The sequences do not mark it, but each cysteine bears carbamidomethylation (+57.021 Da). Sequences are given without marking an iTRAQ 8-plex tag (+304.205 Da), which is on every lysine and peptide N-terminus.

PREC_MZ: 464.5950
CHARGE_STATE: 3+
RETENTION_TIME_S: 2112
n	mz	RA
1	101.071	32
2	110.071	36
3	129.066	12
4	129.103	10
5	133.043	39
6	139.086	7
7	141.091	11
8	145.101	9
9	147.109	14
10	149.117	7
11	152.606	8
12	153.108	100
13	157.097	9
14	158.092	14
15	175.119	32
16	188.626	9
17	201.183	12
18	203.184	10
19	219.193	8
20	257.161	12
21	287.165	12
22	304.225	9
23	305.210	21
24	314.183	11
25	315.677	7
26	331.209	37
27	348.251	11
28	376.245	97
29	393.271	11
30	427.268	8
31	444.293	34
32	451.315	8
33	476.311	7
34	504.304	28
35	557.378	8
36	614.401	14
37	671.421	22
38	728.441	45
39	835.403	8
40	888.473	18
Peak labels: b1 = 376.245, y8 = 728.441, imm. C(cam) = 133.043, y3 = 331.209, y4 = 444.293, imm. Q = 101.071, y1 = 175.119, b2 = 504.304, y7 = 671.421, y9 = 888.473, y1-NH3 = 158.092, y6 = 614.401, y2-NH3 = 257.161, a1 = 348.251, y3-NH3 = 314.183, int GV-CO = 129.103, int GV = 157.097, b6 = 835.403, y4-NH3 = 427.268, y5 = 557.378, a2 = 476.311
Peptide call: AQCGGGLLGVR
Reliability: firm
Alternatives: n/a
Calculated monoisotopic mass: 1390.7658 Da
Precursor error: -1.9 ppm
Intensity explained: 62%
Bonds covered: 9 of 10
Observed mass: 1390.763 Da
Stretches of unproven order: G9-V10

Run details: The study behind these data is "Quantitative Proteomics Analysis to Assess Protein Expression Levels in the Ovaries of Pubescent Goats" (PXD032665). The material is from Capra hircus. Experimental condition: strain: Anhui white goat; material: ovary; itraq mix: prepubertal and pubertal ovaries. Protease used: trypsin. The mass spectrometer used for acquisition was Q Exactive HF.